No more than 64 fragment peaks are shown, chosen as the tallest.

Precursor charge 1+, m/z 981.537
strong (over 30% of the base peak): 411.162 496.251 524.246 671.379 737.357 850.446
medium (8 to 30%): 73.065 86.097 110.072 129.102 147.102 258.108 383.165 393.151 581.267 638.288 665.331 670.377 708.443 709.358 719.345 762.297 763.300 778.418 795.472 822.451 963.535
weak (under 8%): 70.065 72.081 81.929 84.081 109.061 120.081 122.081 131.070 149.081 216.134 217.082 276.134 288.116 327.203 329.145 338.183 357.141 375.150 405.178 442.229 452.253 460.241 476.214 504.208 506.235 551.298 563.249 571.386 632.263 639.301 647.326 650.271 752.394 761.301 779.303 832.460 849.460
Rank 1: GESHIGGVLL
Assignment confidence: 0.99
PTMs: none; Formula: C43H72N12O14; Calculated mass: 980.5291 Da; Share of listed intensity explained: 60%; From protein: Fermitin family homolog 3 (FERMT3, Q86UX7); Protein positions: 38-47; Measured neutral mass: 980.530 Da; Residues the ladder does not order: G1-E2
Interpreted peaks: imm(V) = 72.081, imm(L/I) = 86.097, imm(H) = 110.072, int. ES = 217.082, int. IGGV = 327.203, int. SHI = 338.183, a4 = 383.165, b4 = 411.162, a5 = 496.251, b5-H2O = 506.235, b5 = 524.246, y6 = 571.386, b6 = 581.267, b7 = 638.288, y7 = 708.443, a8 = 709.358, b8-H2O = 719.345, b8 = 737.357, y8 = 795.472, a9 = 822.451, b9 = 850.446

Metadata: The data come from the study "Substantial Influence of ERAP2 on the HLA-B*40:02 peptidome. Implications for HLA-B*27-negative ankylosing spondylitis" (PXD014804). The sample was prepared from Homo sapiens. There was no protease digestion in this experiment. Which instrument and fragmentation? Q Exactive and HCD.